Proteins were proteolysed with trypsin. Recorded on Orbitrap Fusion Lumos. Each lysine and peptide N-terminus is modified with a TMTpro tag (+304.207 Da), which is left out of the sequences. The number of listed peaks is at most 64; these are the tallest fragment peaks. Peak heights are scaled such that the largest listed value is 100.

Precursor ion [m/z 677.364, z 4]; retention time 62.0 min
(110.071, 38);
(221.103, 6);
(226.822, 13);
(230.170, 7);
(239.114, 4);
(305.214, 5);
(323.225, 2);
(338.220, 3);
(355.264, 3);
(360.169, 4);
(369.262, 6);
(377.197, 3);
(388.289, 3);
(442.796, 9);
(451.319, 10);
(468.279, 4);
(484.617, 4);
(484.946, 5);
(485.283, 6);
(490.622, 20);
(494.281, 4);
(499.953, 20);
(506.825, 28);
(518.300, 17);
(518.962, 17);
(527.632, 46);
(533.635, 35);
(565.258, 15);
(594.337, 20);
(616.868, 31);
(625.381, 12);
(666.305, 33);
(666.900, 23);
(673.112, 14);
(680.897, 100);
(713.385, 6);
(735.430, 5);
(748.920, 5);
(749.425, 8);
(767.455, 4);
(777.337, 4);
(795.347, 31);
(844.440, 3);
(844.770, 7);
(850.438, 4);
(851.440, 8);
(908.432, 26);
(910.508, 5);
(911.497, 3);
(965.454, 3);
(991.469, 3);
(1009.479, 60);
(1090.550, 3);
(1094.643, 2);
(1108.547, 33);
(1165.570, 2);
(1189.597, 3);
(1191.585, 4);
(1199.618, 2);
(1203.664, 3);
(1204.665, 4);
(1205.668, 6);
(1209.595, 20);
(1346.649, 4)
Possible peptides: {"KFQYGQHTVTLETGMMAR": "almost certain, 99%"}
PTMs: only the fixed ones
Molecular formula: C107[13C]14H194N28[15N]4O33S2
Monoisotopic mass: 2705.4279 Da
Intensity explained: 66%
Cleavages seen: 14 of 17
Observed mass: 2705.427 Da
Order not shown by the fragments: Y4-G5, G14-M15, M16-A17
Fragment ions: 377.20 y3; 565.26 y5; 666.31 y6; 795.35 y7; 908.43 y8; 1009.48 y9; 1108.55 y10; 1209.60 y11; 1346.65 y12; 369.26 b1^2+; 442.80 b2^2+; 506.83 b3^2+; 616.87 b5^2+; 680.90 b6^2+; 749.43 b7^2+; 499.95 b7^3+; 533.64 b8^3+; 844.77 b17^3+; 360.17 y3-17; 777.34 y7-18; 991.47 y9-18; 1191.59 y11-18; 673.11 precursor-17^4+; 221.10 int(HT-18); 239.11 int(HT); 110.07 imm(H); 305.21 cleaved tag